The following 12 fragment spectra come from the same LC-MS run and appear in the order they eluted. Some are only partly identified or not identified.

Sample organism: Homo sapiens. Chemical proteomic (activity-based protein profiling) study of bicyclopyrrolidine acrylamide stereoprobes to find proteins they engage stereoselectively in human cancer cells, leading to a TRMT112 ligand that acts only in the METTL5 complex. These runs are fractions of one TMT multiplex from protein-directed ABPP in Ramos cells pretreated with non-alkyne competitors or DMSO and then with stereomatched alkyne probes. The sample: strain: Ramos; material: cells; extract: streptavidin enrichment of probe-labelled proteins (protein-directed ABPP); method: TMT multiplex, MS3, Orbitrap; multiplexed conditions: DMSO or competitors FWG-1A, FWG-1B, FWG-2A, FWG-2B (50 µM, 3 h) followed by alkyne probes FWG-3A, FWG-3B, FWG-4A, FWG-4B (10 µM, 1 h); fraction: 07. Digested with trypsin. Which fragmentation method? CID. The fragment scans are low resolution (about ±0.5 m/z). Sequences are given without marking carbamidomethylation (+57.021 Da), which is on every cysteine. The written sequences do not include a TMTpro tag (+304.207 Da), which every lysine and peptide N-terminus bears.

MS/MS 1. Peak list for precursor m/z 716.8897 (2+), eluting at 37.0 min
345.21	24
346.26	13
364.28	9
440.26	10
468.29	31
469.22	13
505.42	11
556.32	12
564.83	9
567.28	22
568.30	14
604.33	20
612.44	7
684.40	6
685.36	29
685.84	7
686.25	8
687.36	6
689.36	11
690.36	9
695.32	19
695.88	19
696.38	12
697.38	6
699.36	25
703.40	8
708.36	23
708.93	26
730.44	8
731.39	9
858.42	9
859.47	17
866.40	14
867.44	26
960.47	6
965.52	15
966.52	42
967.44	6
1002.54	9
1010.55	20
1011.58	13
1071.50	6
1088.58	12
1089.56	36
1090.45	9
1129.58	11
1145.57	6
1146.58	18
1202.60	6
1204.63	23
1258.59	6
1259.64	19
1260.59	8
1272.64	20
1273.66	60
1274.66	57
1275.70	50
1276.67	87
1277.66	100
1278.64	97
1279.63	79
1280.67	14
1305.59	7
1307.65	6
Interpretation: YVYQTEGIR
ID confidence: 0.90
Modifications: only the fixed ones
Assignments:
345.21	24 y3
346.26	13 none
364.28	9 none
440.26	10 a1
468.29	31 b1
469.22	13 b1+i
505.42	11 none
556.32	12 none
564.83	9 none
567.28	22 b2
568.30	14 none
604.33	20 none
612.44	7 none
684.40	6 none
685.36	29 y6-H2O
685.84	7 none
686.25	8 none
687.36	6 none
689.36	11 none
690.36	9 none
695.32	19 none
695.88	19 none
696.38	12 none
697.38	6 none
699.36	25 none
703.40	8 y6
708.36	23 none
708.93	26 none
730.44	8 b3
731.39	9 none
858.42	9 b4
859.47	17 none
866.40	14 y7
867.44	26 none
960.47	6 none
965.52	15 y8
966.52	42 none
967.44	6 none
1002.54	9 none
1010.55	20 none
1011.58	13 none
1071.50	6 b6-NH3
1088.58	12 b6
1089.56	36 none
1090.45	9 none
1129.58	11 none
1145.57	6 b7
1146.58	18 none
1202.60	6 none
1204.63	23 none
1258.59	6 b8
1259.64	19 none
1260.59	8 none
1272.64	20 none
1273.66	60 none
1274.66	57 none
1275.70	50 none
1276.67	87 none
1277.66	100 none
1278.64	97 none
1279.63	79 none
1280.67	14 none
1305.59	7 none
1307.65	6 none

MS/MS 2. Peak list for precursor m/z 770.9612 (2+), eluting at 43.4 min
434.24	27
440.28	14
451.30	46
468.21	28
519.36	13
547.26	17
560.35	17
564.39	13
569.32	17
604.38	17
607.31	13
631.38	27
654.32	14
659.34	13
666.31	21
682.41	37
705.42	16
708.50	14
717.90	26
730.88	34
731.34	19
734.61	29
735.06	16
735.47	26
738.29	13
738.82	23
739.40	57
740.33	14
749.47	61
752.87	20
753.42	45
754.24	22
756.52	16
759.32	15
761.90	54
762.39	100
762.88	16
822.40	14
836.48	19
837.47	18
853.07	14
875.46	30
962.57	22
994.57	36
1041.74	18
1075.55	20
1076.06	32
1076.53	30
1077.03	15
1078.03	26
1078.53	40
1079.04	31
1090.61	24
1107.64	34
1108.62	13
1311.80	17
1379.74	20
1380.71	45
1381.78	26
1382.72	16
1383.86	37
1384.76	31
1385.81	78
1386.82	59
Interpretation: ELGTGLSQK
ID confidence: 0.99
Modifications: only the fixed ones
Assignments:
434.24	27 b1
440.28	14 none
451.30	46 y1
468.21	28 none
519.36	13 a2
547.26	17 b2
560.35	17 none
564.39	13 none
569.32	17 none
604.38	17 b3
607.31	13 none
631.38	27 none
654.32	14 none
659.34	13 none
666.31	21 y3
682.41	37 none
705.42	16 b4
708.50	14 none
717.90	26 none
730.88	34 none
731.34	19 none
734.61	29 none
735.06	16 none
735.47	26 none
738.29	13 none
738.82	23 none
739.40	57 none
740.33	14 none
749.47	61 none
752.87	20 none
753.42	45 none
754.24	22 none
756.52	16 none
759.32	15 none
761.90	54 precursor-H2O^2
762.39	100 none
762.88	16 none
822.40	14 none
836.48	19 y5
837.47	18 none
853.07	14 none
875.46	30 b6
962.57	22 b7
994.57	36 y7
1041.74	18 none
1075.55	20 none
1076.06	32 none
1076.53	30 none
1077.03	15 none
1078.03	26 none
1078.53	40 none
1079.04	31 none
1090.61	24 b8
1107.64	34 y8
1108.62	13 y8+i
1311.80	17 none
1379.74	20 none
1380.71	45 none
1381.78	26 none
1382.72	16 none
1383.86	37 none
1384.76	31 none
1385.81	78 none
1386.82	59 none

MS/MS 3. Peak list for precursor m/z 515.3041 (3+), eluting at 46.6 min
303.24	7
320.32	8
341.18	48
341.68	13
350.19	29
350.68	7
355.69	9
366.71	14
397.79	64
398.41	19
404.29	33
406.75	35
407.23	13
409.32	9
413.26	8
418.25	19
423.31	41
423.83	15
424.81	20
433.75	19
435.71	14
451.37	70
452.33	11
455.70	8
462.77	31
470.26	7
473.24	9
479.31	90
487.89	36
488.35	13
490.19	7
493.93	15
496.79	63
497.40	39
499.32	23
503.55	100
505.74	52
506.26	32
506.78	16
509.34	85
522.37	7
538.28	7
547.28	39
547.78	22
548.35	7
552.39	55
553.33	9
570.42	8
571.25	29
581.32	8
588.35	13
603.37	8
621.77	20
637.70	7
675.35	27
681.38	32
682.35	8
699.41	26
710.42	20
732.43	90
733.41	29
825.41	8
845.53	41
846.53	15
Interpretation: ANLEIM[Oxidation]TK
ID confidence: 0.99
Modifications: oxidation on M6
Assignments:
303.24	7 none
320.32	8 none
341.18	48 none
341.68	13 none
350.19	29 y3^2
350.68	7 none
355.69	9 none
366.71	14 b4^2
397.79	64 none
398.41	19 none
404.29	33 none
406.75	35 y4^2
407.23	13 none
409.32	9 none
413.26	8 none
418.25	19 none
423.31	41 b5^2
423.83	15 none
424.81	20 none
433.75	19 none
435.71	14 none
451.37	70 y1
452.33	11 y1+i
455.70	8 none
462.77	31 none
470.26	7 none
473.24	9 b2-NH3
479.31	90 none
487.89	36 b6-H2O^2
488.35	13 none
490.19	7 b2
493.93	15 none
496.79	63 b6^2
497.40	39 none
499.32	23 none
503.55	100 none
505.74	52 none
506.26	32 none
506.78	16 none
509.34	85 precursor-H2O^3
522.37	7 none
538.28	7 b7-H2O^2
547.28	39 b7^2
547.78	22 none
548.35	7 none
552.39	55 y2
553.33	9 y2+i
570.42	8 none
571.25	29 none
581.32	8 none
588.35	13 none
603.37	8 b3
621.77	20 none
637.70	7 none
675.35	27 none
681.38	32 none
682.35	8 none
699.41	26 y3
710.42	20 none
732.43	90 b4
733.41	29 b4+i
825.41	8 none
845.53	41 b5
846.53	15 b5+i

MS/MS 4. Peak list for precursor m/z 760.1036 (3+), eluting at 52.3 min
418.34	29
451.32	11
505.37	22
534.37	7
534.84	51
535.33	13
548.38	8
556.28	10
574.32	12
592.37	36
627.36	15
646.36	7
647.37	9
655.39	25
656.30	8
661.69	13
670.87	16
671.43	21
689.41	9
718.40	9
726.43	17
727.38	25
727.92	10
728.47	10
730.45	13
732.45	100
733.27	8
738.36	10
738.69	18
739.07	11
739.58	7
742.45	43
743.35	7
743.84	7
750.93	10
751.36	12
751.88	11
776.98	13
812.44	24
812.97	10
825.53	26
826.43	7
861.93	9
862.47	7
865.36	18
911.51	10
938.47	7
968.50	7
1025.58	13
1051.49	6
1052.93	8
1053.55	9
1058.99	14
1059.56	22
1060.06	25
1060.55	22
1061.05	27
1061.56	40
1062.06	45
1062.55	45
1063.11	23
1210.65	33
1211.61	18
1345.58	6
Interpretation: SKEDGQSIVAVVNPAR
ID confidence: 0.99
Modifications: only the fixed ones
Assignments:
418.34	29 none
451.32	11 none
505.37	22 none
534.37	7 none
534.84	51 b4^2
535.33	13 none
548.38	8 none
556.28	10 y5
574.32	12 none
592.37	36 none
627.36	15 b6^2
646.36	7 none
647.37	9 none
655.39	25 y6
656.30	8 y6+i
661.69	13 none
670.87	16 b7^2
671.43	21 none
689.41	9 none
718.40	9 none
726.43	17 y7
727.38	25 b8^2
727.92	10 none
728.47	10 none
730.45	13 none
732.45	100 none
733.27	8 none
738.36	10 none
738.69	18 none
739.07	11 none
739.58	7 none
742.45	43 none
743.35	7 none
743.84	7 none
750.93	10 none
751.36	12 none
751.88	11 none
776.98	13 b9^2
812.44	24 b10^2
812.97	10 none
825.53	26 y8
826.43	7 y8+i
861.93	9 b11^2
862.47	7 none
865.36	18 none
911.51	10 b12^2
938.47	7 y9
968.50	7 b13^2
1025.58	13 y10
1051.49	6 b4-NH3
1052.93	8 b15^2
1053.55	9 none
1058.99	14 none
1059.56	22 none
1060.06	25 none
1060.55	22 none
1061.05	27 none
1061.56	40 none
1062.06	45 none
1062.55	45 none
1063.11	23 none
1210.65	33 y12
1211.61	18 y12+i
1345.58	6 none

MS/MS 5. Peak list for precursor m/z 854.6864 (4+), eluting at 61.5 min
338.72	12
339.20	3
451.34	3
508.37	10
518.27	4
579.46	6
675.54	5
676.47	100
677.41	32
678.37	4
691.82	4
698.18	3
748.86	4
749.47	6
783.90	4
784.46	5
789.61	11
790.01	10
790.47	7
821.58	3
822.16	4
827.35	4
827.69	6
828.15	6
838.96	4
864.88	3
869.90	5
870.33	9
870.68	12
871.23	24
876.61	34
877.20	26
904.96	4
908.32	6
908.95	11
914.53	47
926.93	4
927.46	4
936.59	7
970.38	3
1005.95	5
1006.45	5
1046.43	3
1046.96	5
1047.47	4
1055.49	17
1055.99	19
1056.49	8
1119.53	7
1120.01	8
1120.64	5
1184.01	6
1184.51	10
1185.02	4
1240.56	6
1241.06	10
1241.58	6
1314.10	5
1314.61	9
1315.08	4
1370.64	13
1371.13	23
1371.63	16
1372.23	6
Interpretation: GGPPGQFHDNANGGQNGTVQEIM[Oxidation]IPAGK
ID confidence: 0.99
Modifications: oxidation on M23
Assignments:
338.72	12 y4^2
339.20	3 none
451.34	3 y1
508.37	10 y2
518.27	4 none
579.46	6 y3
675.54	5 none
676.47	100 y4
677.41	32 y4+i
678.37	4 none
691.82	4 none
698.18	3 none
748.86	4 b12^2
749.47	6 none
783.90	4 none
784.46	5 none
789.61	11 y5
790.01	10 none
790.47	7 none
821.58	3 none
822.16	4 none
827.35	4 none
827.69	6 none
828.15	6 none
838.96	4 none
864.88	3 none
869.90	5 none
870.33	9 b15^2
870.68	12 none
871.23	24 none
876.61	34 none
877.20	26 none
904.96	4 none
908.32	6 none
908.95	11 none
914.53	47 none
926.93	4 b16^2
927.46	4 none
936.59	7 y6
970.38	3 none
1005.95	5 b18^2
1006.45	5 none
1046.43	3 none
1046.96	5 none
1047.47	4 none
1055.49	17 none
1055.99	19 b19^2
1056.49	8 none
1119.53	7 none
1120.01	8 b20^2
1120.64	5 none
1184.01	6 none
1184.51	10 b21^2
1185.02	4 none
1240.56	6 none
1241.06	10 b22^2
1241.58	6 none
1314.10	5 none
1314.61	9 b23^2
1315.08	4 none
1370.64	13 none
1371.13	23 b24^2
1371.63	16 none
1372.23	6 none

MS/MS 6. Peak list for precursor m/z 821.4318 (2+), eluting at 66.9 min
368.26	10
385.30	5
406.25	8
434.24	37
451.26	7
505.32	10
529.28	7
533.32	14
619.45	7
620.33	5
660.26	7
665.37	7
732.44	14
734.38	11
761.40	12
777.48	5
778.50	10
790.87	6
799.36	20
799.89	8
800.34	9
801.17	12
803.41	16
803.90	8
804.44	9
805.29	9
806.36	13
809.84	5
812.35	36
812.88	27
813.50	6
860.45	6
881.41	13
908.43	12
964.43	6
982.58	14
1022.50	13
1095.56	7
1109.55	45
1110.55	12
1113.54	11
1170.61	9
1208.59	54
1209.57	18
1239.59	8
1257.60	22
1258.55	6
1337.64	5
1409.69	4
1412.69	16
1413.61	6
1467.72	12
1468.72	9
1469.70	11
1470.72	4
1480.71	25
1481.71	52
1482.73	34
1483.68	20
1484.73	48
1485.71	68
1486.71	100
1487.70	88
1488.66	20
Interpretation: EVSNFTMGSPLR
ID confidence: 0.99
Modifications: only the fixed ones
Assignments:
368.26	10 y3-NH3
385.30	5 y3
406.25	8 a1
434.24	37 b1
451.26	7 none
505.32	10 a2
529.28	7 y5
533.32	14 b2
619.45	7 none
620.33	5 b3
660.26	7 y6
665.37	7 none
732.44	14 none
734.38	11 b4
761.40	12 y7
777.48	5 none
778.50	10 none
790.87	6 none
799.36	20 none
799.89	8 none
800.34	9 none
801.17	12 none
803.41	16 none
803.90	8 none
804.44	9 none
805.29	9 none
806.36	13 none
809.84	5 none
812.35	36 precursor-H2O^2
812.88	27 none
813.50	6 none
860.45	6 none
881.41	13 b5
908.43	12 y8
964.43	6 b6-H2O
982.58	14 b6
1022.50	13 y9
1095.56	7 b7-H2O
1109.55	45 y10
1110.55	12 y10+i
1113.54	11 b7
1170.61	9 b8
1208.59	54 y11
1209.57	18 y11+i
1239.59	8 b9-H2O
1257.60	22 b9
1258.55	6 b9+i
1337.64	5 b10-NH3
1409.69	4 none
1412.69	16 none
1413.61	6 none
1467.72	12 b11
1468.72	9 b11+i
1469.70	11 none
1470.72	4 none
1480.71	25 none
1481.71	52 none
1482.73	34 none
1483.68	20 none
1484.73	48 none
1485.71	68 none
1486.71	100 none
1487.70	88 none
1488.66	20 none

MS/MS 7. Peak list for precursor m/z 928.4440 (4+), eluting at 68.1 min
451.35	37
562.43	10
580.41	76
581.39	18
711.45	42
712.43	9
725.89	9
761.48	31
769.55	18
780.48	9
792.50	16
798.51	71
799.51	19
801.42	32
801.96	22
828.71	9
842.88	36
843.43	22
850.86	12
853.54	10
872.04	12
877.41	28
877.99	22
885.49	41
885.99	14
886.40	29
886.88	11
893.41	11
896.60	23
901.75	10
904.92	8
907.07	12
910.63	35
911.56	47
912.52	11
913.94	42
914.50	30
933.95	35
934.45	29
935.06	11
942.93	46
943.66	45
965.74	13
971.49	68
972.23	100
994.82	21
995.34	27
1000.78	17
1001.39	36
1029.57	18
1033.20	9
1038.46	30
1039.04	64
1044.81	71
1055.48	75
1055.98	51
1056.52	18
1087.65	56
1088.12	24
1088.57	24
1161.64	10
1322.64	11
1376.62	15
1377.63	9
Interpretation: NSMHVDM[Oxidation]ADEAYSIGPAPSQQSYLSMEK
ID confidence: 0.50
Next best: NSM[Oxidation]HVDMADEAYSIGPAPSQQSYLSMEK (0.40)
Assignments (first sequence):
451.35	37 y1
562.43	10 y2-H2O
580.41	76 y2
581.39	18 y2+i
711.45	42 y3
712.43	9 y3+i
725.89	9 b10^2
761.48	31 b11^2
769.55	18 none
780.48	9 y4-H2O
792.50	16 none
798.51	71 y4
799.51	19 y4+i
801.42	32 y11^2
801.96	22 none
828.71	9 none
842.88	36 b12^2
843.43	22 none
850.86	12 none
853.54	10 none
872.04	12 none
877.41	28 none
877.99	22 none
885.49	41 y13^2
885.99	14 none
886.40	29 none
886.88	11 none
893.41	11 none
896.60	23 none
901.75	10 none
904.92	8 none
907.07	12 none
910.63	35 none
911.56	47 y5
912.52	11 y5+i
913.94	42 y14^2
914.50	30 none
933.95	35 b14-H2O^2
934.45	29 none
935.06	11 none
942.93	46 b14^2
943.66	45 none
965.74	13 none
971.49	68 b15^2
972.23	100 none
994.82	21 none
995.34	27 none
1000.78	17 none
1001.39	36 none
1029.57	18 none
1033.20	9 none
1038.46	30 none
1039.04	64 none
1044.81	71 none
1055.48	75 b17^2
1055.98	51 none
1056.52	18 none
1087.65	56 none
1088.12	24 none
1088.57	24 none
1161.64	10 y7
1322.64	11 none
1376.62	15 none
1377.63	9 none

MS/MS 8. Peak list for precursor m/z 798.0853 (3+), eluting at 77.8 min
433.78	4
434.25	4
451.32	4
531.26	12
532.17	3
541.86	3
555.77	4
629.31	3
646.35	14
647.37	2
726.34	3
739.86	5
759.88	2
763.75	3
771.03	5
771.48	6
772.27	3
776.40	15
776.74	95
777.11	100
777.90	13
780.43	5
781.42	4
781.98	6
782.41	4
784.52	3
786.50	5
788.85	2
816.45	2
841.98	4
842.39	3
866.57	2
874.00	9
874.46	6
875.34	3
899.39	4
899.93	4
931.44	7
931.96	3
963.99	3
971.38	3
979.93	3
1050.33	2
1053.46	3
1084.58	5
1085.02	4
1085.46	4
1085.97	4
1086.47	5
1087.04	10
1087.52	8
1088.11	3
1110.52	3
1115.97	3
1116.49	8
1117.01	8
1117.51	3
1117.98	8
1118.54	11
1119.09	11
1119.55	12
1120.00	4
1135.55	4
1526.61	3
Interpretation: EKPFM[Oxidation]FNLDDENIR
ID confidence: 0.99
Modifications: oxidation on M5
Assignments:
433.78	4 none
434.25	4 b1
451.32	4 none
531.26	12 y4
532.17	3 y4+i
541.86	3 none
555.77	4 none
629.31	3 none
646.35	14 y5
647.37	2 y5+i
726.34	3 none
739.86	5 none
759.88	2 b7^2
763.75	3 y12^2
771.03	5 none
771.48	6 none
772.27	3 none
776.40	15 none
776.74	95 none
777.11	100 none
777.90	13 none
780.43	5 none
781.42	4 none
781.98	6 none
782.41	4 none
784.52	3 none
786.50	5 none
788.85	2 none
816.45	2 b8^2
841.98	4 none
842.39	3 none
866.57	2 b2
874.00	9 b9^2
874.46	6 y7
875.34	3 y7+i
899.39	4 none
899.93	4 none
931.44	7 b10^2
931.96	3 none
963.99	3 none
971.38	3 none
979.93	3 y13^2
1050.33	2 none
1053.46	3 none
1084.58	5 none
1085.02	4 none
1085.46	4 none
1085.97	4 none
1086.47	5 none
1087.04	10 none
1087.52	8 none
1088.11	3 none
1110.52	3 none
1115.97	3 none
1116.49	8 none
1117.01	8 none
1117.51	3 none
1117.98	8 none
1118.54	11 y9-NH3
1119.09	11 none
1119.55	12 none
1120.00	4 none
1135.55	4 y9
1526.61	3 y12

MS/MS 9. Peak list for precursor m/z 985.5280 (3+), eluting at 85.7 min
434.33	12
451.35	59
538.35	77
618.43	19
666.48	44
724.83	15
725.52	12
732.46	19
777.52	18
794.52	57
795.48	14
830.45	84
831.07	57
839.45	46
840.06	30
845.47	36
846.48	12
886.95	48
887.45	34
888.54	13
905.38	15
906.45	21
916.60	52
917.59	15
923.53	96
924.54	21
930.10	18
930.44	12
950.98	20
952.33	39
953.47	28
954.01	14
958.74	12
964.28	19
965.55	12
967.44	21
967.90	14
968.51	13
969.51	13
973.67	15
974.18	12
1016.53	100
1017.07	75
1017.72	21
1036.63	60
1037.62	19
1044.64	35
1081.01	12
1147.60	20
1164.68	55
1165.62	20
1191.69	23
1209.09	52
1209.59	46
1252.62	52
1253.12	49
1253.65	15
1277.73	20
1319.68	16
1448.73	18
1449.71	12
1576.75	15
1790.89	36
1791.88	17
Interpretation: EALNLAQM[Oxidation]QEQTLQLEQQSK
ID confidence: 0.99
Modifications: oxidation on M8
Assignments:
434.33	12 b1 or y1-NH3
451.35	59 y1
538.35	77 y2
618.43	19 b3
666.48	44 y3
724.83	15 b10^2
725.52	12 none
732.46	19 b4
777.52	18 y4-NH3
794.52	57 y4
795.48	14 y4+i
830.45	84 b12-H2O^2
831.07	57 none
839.45	46 b12^2
840.06	30 none
845.47	36 b5
846.48	12 b5+i
886.95	48 b13-H2O^2
887.45	34 none
888.54	13 none
905.38	15 none
906.45	21 y5-NH3
916.60	52 b6
917.59	15 b6+i
923.53	96 y5
924.54	21 y5+i
930.10	18 none
930.44	12 none
950.98	20 b14-H2O^2
952.33	39 none
953.47	28 none
954.01	14 none
958.74	12 none
964.28	19 none
965.55	12 none
967.44	21 none
967.90	14 none
968.51	13 none
969.51	13 none
973.67	15 none
974.18	12 none
1016.53	100 b15^2
1017.07	75 none
1017.72	21 none
1036.63	60 y6
1037.62	19 y6+i
1044.64	35 b7
1081.01	12 b16^2
1147.60	20 y7-NH3
1164.68	55 y7
1165.62	20 y7+i
1191.69	23 b8
1209.09	52 b18^2
1209.59	46 none
1252.62	52 b19^2
1253.12	49 none
1253.65	15 none
1277.73	20 y8
1319.68	16 b9
1448.73	18 b10
1449.71	12 b10+i
1576.75	15 b11
1790.89	36 b13
1791.88	17 b13+i

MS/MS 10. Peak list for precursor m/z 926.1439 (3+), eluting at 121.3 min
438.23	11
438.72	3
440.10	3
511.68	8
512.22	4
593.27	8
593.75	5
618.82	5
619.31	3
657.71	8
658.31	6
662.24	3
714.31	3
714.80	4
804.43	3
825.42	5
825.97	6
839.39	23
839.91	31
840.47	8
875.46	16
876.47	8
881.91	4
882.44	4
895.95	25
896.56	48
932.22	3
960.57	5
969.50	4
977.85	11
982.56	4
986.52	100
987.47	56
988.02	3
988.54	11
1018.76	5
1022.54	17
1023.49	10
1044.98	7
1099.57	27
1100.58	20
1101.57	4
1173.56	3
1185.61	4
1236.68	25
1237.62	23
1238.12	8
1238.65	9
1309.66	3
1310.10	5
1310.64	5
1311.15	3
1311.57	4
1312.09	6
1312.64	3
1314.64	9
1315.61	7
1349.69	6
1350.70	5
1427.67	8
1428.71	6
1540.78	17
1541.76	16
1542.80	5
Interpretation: EQQNAFYEILHLPNLTEEQR
ID confidence: 0.99
Modifications: only the fixed ones
Assignments:
438.23	11 b5^2
438.72	3 none
440.10	3 none
511.68	8 none
512.22	4 none
593.27	8 none
593.75	5 none
618.82	5 y10^2
619.31	3 none
657.71	8 none
658.31	6 none
662.24	3 y5
714.31	3 none
714.80	4 none
804.43	3 b4
825.42	5 none
825.97	6 none
839.39	23 none
839.91	31 b11^2
840.47	8 none
875.46	16 b5
876.47	8 b5+i
881.91	4 none
882.44	4 none
895.95	25 b12^2
896.56	48 none
932.22	3 none
960.57	5 none
969.50	4 y8-NH3
977.85	11 none
982.56	4 none
986.52	100 y8
987.47	56 y8+i
988.02	3 none
988.54	11 none
1018.76	5 none
1022.54	17 b6
1023.49	10 b6+i
1044.98	7 none
1099.57	27 y9
1100.58	20 y9+i
1101.57	4 none
1173.56	3 none
1185.61	4 b7
1236.68	25 y10
1237.62	23 none
1238.12	8 b18^2
1238.65	9 none
1309.66	3 none
1310.10	5 none
1310.64	5 none
1311.15	3 none
1311.57	4 none
1312.09	6 none
1312.64	3 none
1314.64	9 b8
1315.61	7 b8+i
1349.69	6 y11
1350.70	5 y11+i
1427.67	8 b9
1428.71	6 b9+i
1540.78	17 b10
1541.76	16 b10+i
1542.80	5 none

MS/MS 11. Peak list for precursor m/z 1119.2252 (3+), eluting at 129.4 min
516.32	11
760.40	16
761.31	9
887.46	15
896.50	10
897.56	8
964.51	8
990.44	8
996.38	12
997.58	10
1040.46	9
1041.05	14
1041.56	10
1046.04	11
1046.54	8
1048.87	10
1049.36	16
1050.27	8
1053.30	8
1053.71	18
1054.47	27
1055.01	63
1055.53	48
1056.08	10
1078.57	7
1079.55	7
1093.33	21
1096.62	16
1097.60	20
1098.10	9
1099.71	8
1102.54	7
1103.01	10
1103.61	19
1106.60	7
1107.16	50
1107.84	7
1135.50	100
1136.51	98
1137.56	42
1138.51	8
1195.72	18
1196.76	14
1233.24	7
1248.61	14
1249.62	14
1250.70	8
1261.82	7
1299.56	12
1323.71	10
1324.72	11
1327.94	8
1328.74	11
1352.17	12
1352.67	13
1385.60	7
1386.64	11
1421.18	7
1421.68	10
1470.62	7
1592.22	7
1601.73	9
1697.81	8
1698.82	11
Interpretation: ILSYDTVVQTTGDSWHIPYDEDLVER
ID confidence: 0.90
Modifications: only the fixed ones
Assignments:
516.32	11 y4
760.40	16 y6
761.31	9 y6+i
887.46	15 y14^2
896.50	10 b5
897.56	8 none
964.51	8 none
990.44	8 none
996.38	12 none
997.58	10 none
1040.46	9 none
1041.05	14 none
1041.56	10 none
1046.04	11 none
1046.54	8 none
1048.87	10 none
1049.36	16 none
1050.27	8 none
1053.30	8 none
1053.71	18 none
1054.47	27 none
1055.01	63 b16^2
1055.53	48 none
1056.08	10 none
1078.57	7 b7-H2O
1079.55	7 none
1093.33	21 none
1096.62	16 b7
1097.60	20 none
1098.10	9 none
1099.71	8 none
1102.54	7 none
1103.01	10 none
1103.61	19 none
1106.60	7 none
1107.16	50 none
1107.84	7 none
1135.50	100 y9
1136.51	98 none
1137.56	42 none
1138.51	8 none
1195.72	18 b8
1196.76	14 b8+i
1233.24	7 none
1248.61	14 y10
1249.62	14 y10+i
1250.70	8 none
1261.82	7 none
1299.56	12 none
1323.71	10 b9
1324.72	11 none
1327.94	8 none
1328.74	11 none
1352.17	12 none
1352.67	13 none
1385.60	7 y11
1386.64	11 none
1421.18	7 b22^2
1421.68	10 none
1470.62	7 none
1592.22	7 none
1601.73	9 none
1697.81	8 b13
1698.82	11 none

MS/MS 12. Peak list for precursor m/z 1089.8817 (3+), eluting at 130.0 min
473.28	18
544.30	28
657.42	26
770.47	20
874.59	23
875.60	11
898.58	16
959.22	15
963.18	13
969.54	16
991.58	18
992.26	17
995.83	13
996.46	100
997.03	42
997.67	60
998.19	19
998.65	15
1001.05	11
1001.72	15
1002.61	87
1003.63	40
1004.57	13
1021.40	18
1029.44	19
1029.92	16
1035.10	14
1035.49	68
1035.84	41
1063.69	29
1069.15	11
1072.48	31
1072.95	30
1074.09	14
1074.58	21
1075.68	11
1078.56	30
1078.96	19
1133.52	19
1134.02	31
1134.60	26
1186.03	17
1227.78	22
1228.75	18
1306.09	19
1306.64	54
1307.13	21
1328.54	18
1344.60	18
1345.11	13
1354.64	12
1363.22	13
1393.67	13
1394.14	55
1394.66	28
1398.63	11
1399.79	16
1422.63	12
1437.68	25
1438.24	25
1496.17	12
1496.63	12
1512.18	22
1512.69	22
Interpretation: LLTLEQPQGDSM[Oxidation]M[Oxidation]TCEQAQLLANLAR
ID confidence: 0.90
Modifications: oxidation on M12 and oxidation on M13
Assignments:
473.28	18 y4
544.30	28 y5
657.42	26 y6
770.47	20 y7
874.59	23 b5
875.60	11 b5+i
898.58	16 y8
959.22	15 none
963.18	13 none
969.54	16 y9
991.58	18 none
992.26	17 none
995.83	13 none
996.46	100 none
997.03	42 none
997.67	60 none
998.19	19 none
998.65	15 none
1001.05	11 none
1001.72	15 none
1002.61	87 b6
1003.63	40 b6+i
1004.57	13 none
1021.40	18 b15^2 or y18^2
1029.44	19 none
1029.92	16 none
1035.10	14 none
1035.49	68 none
1035.84	41 none
1063.69	29 none
1069.15	11 none
1072.48	31 none
1072.95	30 none
1074.09	14 none
1074.58	21 none
1075.68	11 none
1078.56	30 none
1078.96	19 none
1133.52	19 none
1134.02	31 y20^2
1134.60	26 none
1186.03	17 b18^2
1227.78	22 b8
1228.75	18 b8+i
1306.09	19 b20^2
1306.64	54 none
1307.13	21 none
1328.54	18 none
1344.60	18 none
1345.11	13 none
1354.64	12 none
1363.22	13 none
1393.67	13 none
1394.14	55 none
1394.66	28 none
1398.63	11 none
1399.79	16 b10
1422.63	12 none
1437.68	25 none
1438.24	25 none
1496.17	12 none
1496.63	12 none
1512.18	22 none
1512.69	22 none